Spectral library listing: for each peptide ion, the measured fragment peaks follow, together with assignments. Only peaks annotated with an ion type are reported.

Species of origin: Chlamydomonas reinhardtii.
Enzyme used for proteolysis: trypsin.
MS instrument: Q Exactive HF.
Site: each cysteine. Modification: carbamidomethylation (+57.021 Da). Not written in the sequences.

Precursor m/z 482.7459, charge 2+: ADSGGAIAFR
120.08 = 7 F immonium
159.08 = 6 a2
175.12 = 23 y1
187.07 = 12 b2
202.08 = 10 internal SGG
305.16 = 15 y2-NH3
322.19 = 6 y2
370.13 = 7 b5-H2O
376.20 = 8 y3-NH3
393.22 = 41 y3
577.35 = 72 y5
674.36 = 9 y7-NH3
691.39 = 45 y7
761.40 = 21 y8-NH3
778.42 = 100 y8
876.43 = 12 y9-NH3
893.45 = 9 y9
Confidence in the match: 95%
Not ruled out: ADSGGIAAFR (5%)